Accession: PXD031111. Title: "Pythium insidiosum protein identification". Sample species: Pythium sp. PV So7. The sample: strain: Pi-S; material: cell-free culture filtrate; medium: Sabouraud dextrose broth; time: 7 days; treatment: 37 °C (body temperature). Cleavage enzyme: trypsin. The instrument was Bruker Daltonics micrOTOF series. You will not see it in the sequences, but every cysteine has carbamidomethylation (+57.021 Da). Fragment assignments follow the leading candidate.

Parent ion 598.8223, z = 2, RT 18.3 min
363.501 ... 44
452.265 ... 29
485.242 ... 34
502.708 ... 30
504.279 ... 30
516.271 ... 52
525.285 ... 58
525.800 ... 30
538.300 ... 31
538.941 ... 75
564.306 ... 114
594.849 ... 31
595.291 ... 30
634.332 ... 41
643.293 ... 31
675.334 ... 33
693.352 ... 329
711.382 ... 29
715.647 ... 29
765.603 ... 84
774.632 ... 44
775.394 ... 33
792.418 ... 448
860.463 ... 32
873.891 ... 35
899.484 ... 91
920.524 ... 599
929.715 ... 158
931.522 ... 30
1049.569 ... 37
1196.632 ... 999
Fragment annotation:
  564.306 y4
  693.352 y5
  792.418 y6
  920.524 y7
  1049.569 y8
  525.285 y8^2
  504.279 b4
  675.334 y5-H2O
  775.394 y6-NH3
  516.271 y8-H2O^2
  1196.632 parent
Call: FEKVEEFIR
How sure: 99%
Molecular formula: C56H85N13O16 | Calculated mass: 1195.6237 Da | Precursor error: +5.3 ppm | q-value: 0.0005 | Measured neutral mass: 1195.630 Da | Stretches of unproven order: E6-R9